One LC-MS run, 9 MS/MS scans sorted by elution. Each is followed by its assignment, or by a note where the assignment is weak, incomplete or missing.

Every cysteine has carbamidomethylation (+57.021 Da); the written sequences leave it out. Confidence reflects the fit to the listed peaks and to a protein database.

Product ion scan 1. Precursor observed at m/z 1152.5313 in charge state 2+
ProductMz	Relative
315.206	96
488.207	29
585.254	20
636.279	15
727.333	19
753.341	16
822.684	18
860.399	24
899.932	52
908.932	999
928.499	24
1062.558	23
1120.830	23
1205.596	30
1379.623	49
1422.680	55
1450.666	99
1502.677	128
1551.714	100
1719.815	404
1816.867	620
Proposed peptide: AAEDTPPATAS[+27.9949]SDSSSTTAAAAPAK
Reliability: 15%
Alternative assignments: AAEDTPPATASS[+27.9949]DSSSTTAAAAPAK, probability 15%
These differ only in where the modification sits.
What each peak is, taking the likeliest candidate:
y20++	908.932
y20	1816.867
y19	1719.815
y17	1551.714
y16	1450.666
y3	315.206
y20-H2O++	899.932
y15	1379.623
b5	488.207
y19++	860.399
y12	1062.558
b6	585.254
b8	753.341

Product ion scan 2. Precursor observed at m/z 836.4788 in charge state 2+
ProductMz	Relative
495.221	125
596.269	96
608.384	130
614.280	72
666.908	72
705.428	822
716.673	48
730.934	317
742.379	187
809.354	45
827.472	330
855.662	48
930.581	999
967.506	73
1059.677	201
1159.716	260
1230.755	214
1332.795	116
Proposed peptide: PDGATATKPKPPPIGPK
Reliability: 90%
Cleavages seen: 6 of 16; Residues whose order the peaks leave open: P1-T5, P9-K10, P12-K17
What each peak is:
y9	930.581
y7	705.428
parent-H2O++	827.472
y11	1159.716
y12	1230.755
b8	742.379
y6	608.384
b6-H2O	495.221
b7-H2O	596.269
b10	967.506
b7	614.280

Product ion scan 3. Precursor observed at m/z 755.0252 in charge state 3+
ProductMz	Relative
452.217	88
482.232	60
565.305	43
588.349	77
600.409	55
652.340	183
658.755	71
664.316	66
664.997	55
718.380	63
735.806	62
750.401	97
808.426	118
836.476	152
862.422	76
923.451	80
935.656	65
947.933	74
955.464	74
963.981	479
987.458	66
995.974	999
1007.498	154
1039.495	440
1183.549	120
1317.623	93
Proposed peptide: NASPGNGGVKAEEEDGVSLGTM[+15.9949]K
Reliability: 90%
Cleavages seen: 7 of 22; Residues whose order the peaks leave open: N1-A2, P4-E14, G16-V17, G20-K23
What each peak is:
y20++	995.974
y20-CH4SO++	963.981
y21++	1039.495
y6	652.340
y21-CH4SO++	1007.498
y8	808.426
y13-CH4SO	1317.623
y4	452.217
y9	923.451
y20+++	664.316
y20-NH3++	987.458
y5	565.305

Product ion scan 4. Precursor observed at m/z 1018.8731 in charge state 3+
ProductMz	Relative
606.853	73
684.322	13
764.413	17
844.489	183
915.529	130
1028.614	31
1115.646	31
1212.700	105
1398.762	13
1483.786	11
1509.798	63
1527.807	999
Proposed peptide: IFTMFTILSMASLALPGMSGFIAEFIVF
Reliability: 20%
Alternative assignments: SESSILQNLKKVAKPDSNLYFSSGPSTR picked at isotope +1, probability 5%
Another sequence also explains some of the peaks.
What each peak is, taking the likeliest candidate:
b14	1527.807
b14-H2O	1509.798

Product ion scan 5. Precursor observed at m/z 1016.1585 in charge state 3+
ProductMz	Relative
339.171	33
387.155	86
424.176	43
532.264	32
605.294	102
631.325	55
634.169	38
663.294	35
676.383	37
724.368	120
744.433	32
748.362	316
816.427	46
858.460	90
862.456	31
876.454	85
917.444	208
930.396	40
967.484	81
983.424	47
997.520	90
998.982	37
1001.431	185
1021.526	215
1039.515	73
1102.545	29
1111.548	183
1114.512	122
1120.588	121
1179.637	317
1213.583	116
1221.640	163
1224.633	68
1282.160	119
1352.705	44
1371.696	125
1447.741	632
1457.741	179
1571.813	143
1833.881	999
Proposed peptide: unidentified

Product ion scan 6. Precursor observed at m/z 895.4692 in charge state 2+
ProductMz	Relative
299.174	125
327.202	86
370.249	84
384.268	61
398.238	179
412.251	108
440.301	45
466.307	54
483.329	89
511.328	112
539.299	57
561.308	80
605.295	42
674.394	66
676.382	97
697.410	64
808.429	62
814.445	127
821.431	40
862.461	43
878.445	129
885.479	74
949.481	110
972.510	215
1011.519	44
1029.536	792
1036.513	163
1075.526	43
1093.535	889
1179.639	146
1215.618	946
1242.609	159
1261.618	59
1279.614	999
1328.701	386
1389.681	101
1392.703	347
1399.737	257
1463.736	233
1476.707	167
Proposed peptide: AGVVALWGSAGM[+15.9949]ISAIDR
Reliability: 99%
Cleavages seen: 10 of 17; Residues whose order the peaks leave open: A1-V4, S14-R18
What each peak is:
y12	1279.614
y12-CH4SO	1215.618
y11	1093.535
y11-CH4SO	1029.536
y13-CH4SO	1328.701
y13	1392.703
y14-CH4SO	1399.737
y14	1463.736
y10-CH4SO	972.510
b5	398.238
y10	1036.513
y8	878.445
y8-CH4SO	814.445
b6	511.328
y9	949.481
a6	483.329
b4	327.202
a5	370.249
y5	561.308
y9-CH4SO	885.479
y6	674.394
b7	697.410
y12-H2O	1261.618
y11-H2O	1075.526
y7	821.431

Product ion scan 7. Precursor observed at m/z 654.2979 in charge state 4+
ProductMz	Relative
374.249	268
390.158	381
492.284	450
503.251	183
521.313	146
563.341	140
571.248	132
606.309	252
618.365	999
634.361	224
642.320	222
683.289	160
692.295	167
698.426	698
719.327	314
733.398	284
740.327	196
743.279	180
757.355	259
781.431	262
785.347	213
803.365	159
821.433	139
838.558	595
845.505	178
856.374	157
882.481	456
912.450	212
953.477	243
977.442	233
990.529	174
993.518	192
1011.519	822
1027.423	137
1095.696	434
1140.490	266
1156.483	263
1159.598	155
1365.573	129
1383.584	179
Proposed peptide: unknown

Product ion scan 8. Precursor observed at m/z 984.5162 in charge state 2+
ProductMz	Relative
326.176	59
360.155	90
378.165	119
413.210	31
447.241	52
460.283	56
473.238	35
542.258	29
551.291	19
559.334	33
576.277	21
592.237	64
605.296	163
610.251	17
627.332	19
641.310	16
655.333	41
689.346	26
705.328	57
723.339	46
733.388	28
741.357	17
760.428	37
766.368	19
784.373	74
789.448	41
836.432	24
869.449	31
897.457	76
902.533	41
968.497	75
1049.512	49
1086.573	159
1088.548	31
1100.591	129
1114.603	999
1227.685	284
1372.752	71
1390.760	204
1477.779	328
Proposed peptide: none found

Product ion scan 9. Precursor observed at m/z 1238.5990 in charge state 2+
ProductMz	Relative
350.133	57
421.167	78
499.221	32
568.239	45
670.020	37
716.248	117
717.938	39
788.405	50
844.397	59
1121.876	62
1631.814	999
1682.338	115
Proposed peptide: DAYAFLYPFGWQEVVIEGQDK picked at isotope +1
Reliability: 90%
Cleavages seen: 5 of 20; Residues whose order the peaks leave open: D1-Y3, L6-Y7, P8-V14, V15-K21
What each peak is:
y14	1631.814
b4	421.167
b7	844.397
b3	350.133
y7	788.405
b5	568.239

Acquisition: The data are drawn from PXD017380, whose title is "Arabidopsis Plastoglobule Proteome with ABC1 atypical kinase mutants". The sample under study is from Arabidopsis thaliana. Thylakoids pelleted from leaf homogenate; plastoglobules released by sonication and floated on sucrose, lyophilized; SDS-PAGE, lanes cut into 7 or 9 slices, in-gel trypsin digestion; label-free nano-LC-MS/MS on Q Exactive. Experimental condition: strain: Col-0; time: 2.5 weeks growth; medium: soil, 16 hour photoperiod. Cleaved with trypsin. Acquisition instrument: Q Exactive.